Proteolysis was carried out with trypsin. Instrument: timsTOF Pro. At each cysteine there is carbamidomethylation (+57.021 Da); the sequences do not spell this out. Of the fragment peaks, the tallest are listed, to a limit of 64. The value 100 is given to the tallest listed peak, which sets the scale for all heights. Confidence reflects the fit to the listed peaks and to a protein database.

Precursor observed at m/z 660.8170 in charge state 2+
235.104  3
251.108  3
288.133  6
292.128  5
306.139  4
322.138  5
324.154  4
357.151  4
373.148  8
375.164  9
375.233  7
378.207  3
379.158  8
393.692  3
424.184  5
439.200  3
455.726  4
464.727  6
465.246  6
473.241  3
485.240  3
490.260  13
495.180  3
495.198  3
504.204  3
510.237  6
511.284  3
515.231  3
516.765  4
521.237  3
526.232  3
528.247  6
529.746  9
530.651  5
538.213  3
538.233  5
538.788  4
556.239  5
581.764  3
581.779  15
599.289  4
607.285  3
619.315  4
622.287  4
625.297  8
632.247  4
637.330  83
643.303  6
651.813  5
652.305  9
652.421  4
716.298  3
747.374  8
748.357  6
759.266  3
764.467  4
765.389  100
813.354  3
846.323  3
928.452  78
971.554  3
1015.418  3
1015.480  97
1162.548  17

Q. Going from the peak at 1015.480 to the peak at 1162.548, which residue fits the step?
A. It works out to 147.068, which fits phenylalanine (F) (residue mass 147.068).

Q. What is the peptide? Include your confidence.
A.
#1 ASFSYQFDSIR: 99%

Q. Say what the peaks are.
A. 375.233 y3 +SIR, 490.260 y4 +D, 637.330 y5 +F, 765.389 y6 +Q, 928.452 y7 +Y, 464.727 y7 2+, 1015.480 y8 +S, 1162.548 y9 +F, 581.779 y9 2+, 625.297 y10 2+ +S, 306.139 b3 +ASF, 556.239 b5 +SY, 473.241 y4-NH3, 619.315 y5-H2O, 747.374 y6-H2O, 748.357 y6-NH3, 455.726 y7-H2O 2+, 288.133 b3-H2O, 375.164 b4-H2O, 538.233 b5-H2O, 813.354 b7-H2O, 1015.418 b9-H2O, 528.247 a5, 651.813 precursor-H2O 2+, 652.305 precursor-NH3 2+, 292.128 int. YQ, 322.138 int. SFS, 379.158 int. SYQ, 439.200 int. YQF, 526.232 int. FSYQ

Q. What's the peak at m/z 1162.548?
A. m/z 1162.548: y9, the last 9 residues (FSYQFDSIR), charge 1+.